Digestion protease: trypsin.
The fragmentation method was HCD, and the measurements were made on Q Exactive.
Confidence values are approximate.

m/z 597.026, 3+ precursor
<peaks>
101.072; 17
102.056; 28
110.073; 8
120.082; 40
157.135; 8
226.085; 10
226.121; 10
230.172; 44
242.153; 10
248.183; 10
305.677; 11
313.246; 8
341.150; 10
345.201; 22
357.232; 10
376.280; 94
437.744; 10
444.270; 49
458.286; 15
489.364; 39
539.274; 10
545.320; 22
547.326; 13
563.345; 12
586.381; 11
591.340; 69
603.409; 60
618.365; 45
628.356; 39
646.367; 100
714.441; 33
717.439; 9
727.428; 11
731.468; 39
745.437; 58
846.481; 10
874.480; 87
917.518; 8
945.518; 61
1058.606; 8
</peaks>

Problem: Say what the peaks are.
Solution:
m/z 376.28: y(1) +K[TMT6plex]
m/z 489.36: y(2) +L
m/z 603.41: y(3) +N
m/z 731.47: y(4) +Q
m/z 345.20: b(1) +[TMT6plex]-D
m/z 458.29: b(2) +L
m/z 545.32: b(3) +S
m/z 646.37: b(4) +T
m/z 745.44: b(5) +V
m/z 874.48: b(6) +E
m/z 945.52: b(7) +A
m/z 1058.61: b(8) +L
m/z 586.38: y(3)-NH3
m/z 714.44: y(4)-NH3
m/z 563.35: y(8)-H2O^2
m/z 628.36: b(4)-H2O
m/z 727.43: b(5)-H2O
m/z 717.44: a(5)
m/z 846.48: a(6)
m/z 917.52: a(7)
m/z 242.15: int. LQ
m/z 101.07: Imm-Q
m/z 102.06: Imm-E
m/z 230.17: intact tag

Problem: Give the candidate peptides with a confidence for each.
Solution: {"[TMT6plex]-DLSTVEALQNLK[TMT6plex]": "99%"}

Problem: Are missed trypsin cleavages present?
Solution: Count: 0.

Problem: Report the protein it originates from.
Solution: Acidic leucine-rich nuclear phosphoprotein 32 family member E (Anp32e, P97822, Mus musculus), residues 102 to 113.

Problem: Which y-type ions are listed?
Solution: y1, y2, y3 and y4.

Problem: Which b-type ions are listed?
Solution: b1, b2, b3, b4, b5, b6, b7 and b8.